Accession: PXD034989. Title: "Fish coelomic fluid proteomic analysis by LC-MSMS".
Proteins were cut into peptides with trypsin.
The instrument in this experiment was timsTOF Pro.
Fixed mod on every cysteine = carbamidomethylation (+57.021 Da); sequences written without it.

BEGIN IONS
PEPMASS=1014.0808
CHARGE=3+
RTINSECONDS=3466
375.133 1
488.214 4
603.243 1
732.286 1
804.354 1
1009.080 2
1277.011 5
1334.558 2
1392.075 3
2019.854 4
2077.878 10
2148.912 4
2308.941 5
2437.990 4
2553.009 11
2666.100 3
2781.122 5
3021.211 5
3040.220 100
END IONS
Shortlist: {"CVDIDECAGPDNSCDGHGCINLVGSYR": 0.90}
Elemental formula: C120H186N38O47S4 | Matched intensity: 91% | Measured neutral mass: 3039.221 Da
Ions assigned: 3040.220 = prec; 2553.009 = y23; 2077.878 = y19; 2308.941 = y21; 2781.122 = y25; 1277.011 = y23++; 488.214 = b4; 2148.912 = y20; 2437.990 = y22; 2666.100 = y24; 603.243 = b5; 732.286 = b6; 375.133 = b3; 804.354 = y14++